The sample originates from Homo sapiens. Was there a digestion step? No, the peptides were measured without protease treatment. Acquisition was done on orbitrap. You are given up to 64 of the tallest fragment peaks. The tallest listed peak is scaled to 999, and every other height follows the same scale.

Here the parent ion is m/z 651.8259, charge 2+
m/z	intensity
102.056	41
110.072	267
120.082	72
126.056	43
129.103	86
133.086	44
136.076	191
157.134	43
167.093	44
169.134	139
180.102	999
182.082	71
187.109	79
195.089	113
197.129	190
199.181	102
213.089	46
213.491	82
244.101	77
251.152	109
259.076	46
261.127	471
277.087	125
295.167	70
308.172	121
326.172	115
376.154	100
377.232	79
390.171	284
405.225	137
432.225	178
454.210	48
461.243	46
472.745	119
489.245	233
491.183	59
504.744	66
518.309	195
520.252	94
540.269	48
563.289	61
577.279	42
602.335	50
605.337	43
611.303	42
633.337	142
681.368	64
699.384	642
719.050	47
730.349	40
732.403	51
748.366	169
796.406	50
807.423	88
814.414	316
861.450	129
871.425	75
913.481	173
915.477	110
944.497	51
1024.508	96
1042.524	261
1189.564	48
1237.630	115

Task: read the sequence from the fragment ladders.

Precursor (2+) at m/z 651.8259: neutral mass 1301.637 Da.

From the C-terminus, the y series, with water plus one proton (19.018) as its origin:
y1 182.082: +163.064 = Y
y2 295.167: +113.085 = L/I
y3 432.225: +137.058 = H
y5 602.335: +170.110 = a mass that would fit A + V, or G + L/I
y6 699.384: +97.049 = P
y8 913.481: +214.097 = a mass that would fit D + V
y9 1042.524: +129.043 = E
y10 1189.564: +147.040 = M(+15.99)
MH+ exceeds the last y ion by 113.08, corresponding to L/I

b series, N-terminal residue first, counted from a proton (1.007):
b2 261.127: +260.120 = a mass that would fit L/I + M(+15.99), or P + Y
b3 390.171: +129.044 = E
b4 489.245: +99.074 = V
b? 814.414: +325.169 = a gap, left open
b? 871.425: +57.011 = G
Last b -> MH+ - H2O (whole peptide): 413.21 = a gap, left open

b 489.245 plus y 699.384 differs from the neutral mass plus two protons by 115.02 = D
b 814.414 plus y 602.335 differs from the neutral mass plus two protons by 113.10 = L/I

LM[Oxidation]EVDPIGHLY is the matched peptide, and its calculated mass is 1301.633 Da. Telling L from I takes more than these masses.

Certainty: 0.99
What each peak is: Imm-E (102.056) | Imm-H (110.072) | Imm-Y (136.076) | GH-CO internal (167.093) | y1 (182.082) | GH internal (195.089) | b2-CH4SO (197.129) | DP internal (213.089) | HL internal (251.152) | M[Oxidation]E-H2O internal (259.076) | b2 (261.127) | M[Oxidation]E internal (277.087) | y2 (295.167) | IGH internal (308.172) | b3-CH4SO (326.172) | M[Oxidation]EV internal (376.154) | b3 (390.171) | PIGH internal (405.225) | y3 (432.225) | a4 (461.243) | b4 (489.245) | M[Oxidation]EVD internal (491.183) | b9++ (504.744) | PIGHL internal (518.309) | b5-CH4SO (540.269) | y5 (602.335) | y6 (699.384) | b8-CH4SO (807.423) | b7 (814.414) | b8 (871.425) | y8 (913.481) | y9-H2O (1024.508) | y9 (1042.524) | y10 (1189.564)